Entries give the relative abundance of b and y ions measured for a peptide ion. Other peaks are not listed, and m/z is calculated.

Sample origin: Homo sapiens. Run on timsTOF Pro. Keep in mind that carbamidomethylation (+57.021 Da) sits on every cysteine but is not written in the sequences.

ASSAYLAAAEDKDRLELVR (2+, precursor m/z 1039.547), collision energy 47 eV
387.271   24% y_3
480.209   22% b_5
629.398   100% y_5
735.367   55% b_8
785.499   53% y_6
1028.621   57% y_8
1485.802   49% y_13

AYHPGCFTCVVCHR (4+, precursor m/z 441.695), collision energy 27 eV
312.178   27% y_2
343.639   28% b_6 2+
372.167   36% b_3
415.692   24% y_6 2+
466.215   29% y_7 2+
472.209   30% y_3
526.241   18% b_5
571.277   100% y_4
648.276   30% y_10 2+
670.345   23% y_5
686.271   28% b_6
830.376   14% y_6
931.424   7% y_7
934.388   30% b_8
1078.492   32% y_8

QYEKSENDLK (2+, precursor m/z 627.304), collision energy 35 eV
260.197   42% y_2
489.267   59% y_4
618.309   100% y_5
636.299   73% b_5
705.341   10% y_6
833.436   36% y_7
962.479   49% y_8

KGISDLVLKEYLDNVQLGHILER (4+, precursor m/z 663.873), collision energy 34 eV
304.162   22% y_2
357.213   10% b_7 2+
501.267   46% b_5
530.330   100% y_4
614.351   61% b_6
647.349   68% y_11 2+
667.389   23% y_5
713.419   10% b_7
724.410   50% y_6
826.503   16% b_8
837.494   49% y_7
849.944   68% y_14 2+
908.496   79% b_16 2+
970.534   36% y_16 2+
1064.621   27% y_9

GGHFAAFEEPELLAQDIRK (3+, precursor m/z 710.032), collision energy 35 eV
252.109   77% b_3
303.214   15% y_2
344.664   29% b_7 2+
399.178   19% b_4
409.185   9% b_8 2+
416.298   39% y_3
422.256   41% y_7 2+
470.215   18% b_5
478.798   28% y_8 2+
522.233   31% b_10 2+
531.325   36% y_4
541.252   100% b_6
543.319   16% y_9 2+
586.754   57% b_11 2+
591.846   36% y_10 2+
643.296   31% b_12 2+
656.367   30% y_11 2+
659.383   42% y_5
688.320   82% b_7
720.888   12% y_12 2+
730.421   56% y_6
735.357   7% b_14 2+
794.422   4% y_13 2+
817.363   27% b_8
829.941   31% y_14 2+
843.505   48% y_7
856.899   7% b_16 2+
865.460   16% y_15 2+
938.994   15% y_16 2+
946.405   20% b_9
956.589   25% y_8
1085.631   3% y_9
1172.501   20% b_11
1182.684   33% y_10
1285.585   7% b_12
1440.769   9% y_12

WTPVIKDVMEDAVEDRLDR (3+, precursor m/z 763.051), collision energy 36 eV
280.169   54% y_4 2+
288.134   52% b_2
290.146   50% y_2
403.230   47% y_3
470.269   19% b_8 2+
484.255   10% b_4
487.257   69% y_8 2+
544.770   69% y_9 2+
559.331   30% y_4
597.340   26% b_5
609.291   32% y_10 2+
674.812   38% y_11 2+
693.342   30% b_12 2+
724.346   64% y_12 2+
781.859   56% y_13 2+
840.461   10% b_7
845.907   38% y_14 2+
902.449   26% y_15 2+
902.469   20% y_7
951.983   72% y_16 2+
973.506   8% y_8
999.504   35% b_17 2+
1000.510   100% y_17 2+
1051.033   43% y_18 2+
1088.533   38% y_9

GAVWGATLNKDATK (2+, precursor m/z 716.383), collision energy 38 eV
228.134   30% b_3
414.214   26% b_4
434.225   75% y_4
471.235   26% b_5
562.320   42% y_5
643.320   27% b_7
676.362   51% y_6
890.494   100% y_8
961.531   29% y_9
1018.553   54% y_10
1204.632   49% y_11

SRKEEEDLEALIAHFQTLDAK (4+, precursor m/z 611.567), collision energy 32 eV
218.150   100% y_2
251.143   8% b_4 2+
315.664   44% b_5 2+
333.177   37% y_3
372.235   32% b_3
380.185   29% b_6 2+
437.699   36% b_7 2+
446.261   10% y_4
480.251   57% y_8 2+
494.241   58% b_8 2+
501.278   38% b_4
515.769   40% y_9 2+
547.309   24% y_5
558.762   90% b_9 2+
572.311   30% y_10 2+
594.281   30% b_10 2+
628.854   46% y_11 2+
630.321   25% b_5
650.823   39% b_11 2+
664.372   64% y_12 2+
675.367   18% y_6
707.365   29% b_12 2+
728.893   64% y_13 2+
742.883   17% b_13 2+
759.363   54% b_6
811.413   21% b_14 2+
822.436   33% y_7
842.949   16% y_15 2+
874.390   53% b_7
948.976   45% b_16 2+
959.495   18% y_8
987.474   38% b_8
999.500   27% b_17 2+
1030.532   36% y_9
1113.556   38% b_19 2+
1116.517   22% b_9
1143.616   8% y_10

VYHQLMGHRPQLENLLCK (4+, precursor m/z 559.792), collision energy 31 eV
307.143   100% y_2
388.702   71% y_6 2+
400.198   49% b_3
415.205   74% b_7 2+
420.228   39% y_3
528.257   98% b_4
533.312   43% y_4
557.800   45% y_9 2+
561.785   60% b_9 2+
610.311   41% b_10 2+
635.850   19% y_10 2+
641.341   42% b_5
647.354   25% y_5
674.341   86% b_11 2+
704.380   37% y_11 2+
730.883   64% b_12 2+
732.891   62% y_12 2+
772.381   35% b_6
776.397   42% y_6
795.404   56% b_13 2+
798.411   45% y_13 2+
829.403   19% b_7
852.425   51% b_14 2+
889.481   23% y_7
908.967   10% b_15 2+
918.982   65% y_15 2+
1045.525   28% b_17 2+
1114.593   41% y_9

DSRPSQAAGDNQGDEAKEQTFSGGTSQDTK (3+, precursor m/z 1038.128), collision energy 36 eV
248.160   100% y_2
578.278   86% y_5
742.348   36% b_7
792.879   84% y_15 2+
857.400   66% y_16 2+
992.933   54% b_19 2+
1064.475   61% y_20 2+
1128.517   55% y_11

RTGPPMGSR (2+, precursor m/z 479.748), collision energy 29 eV
315.178   61% b_3
319.172   45% y_3
412.230   47% b_4
450.213   69% y_4
509.283   56% b_5
547.266   24% y_5
640.324   94% b_6
644.318   63% y_6
697.345   85% b_7
701.340   61% y_7
784.377   58% b_8
802.388   100% y_8

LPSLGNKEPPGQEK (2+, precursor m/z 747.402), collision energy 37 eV
276.155   68% y_2
461.235   100% y_4
558.288   30% y_5
655.341   36% y_6
784.384   9% y_7
839.462   24% b_8
1083.543   10% y_10
1283.659   28% y_12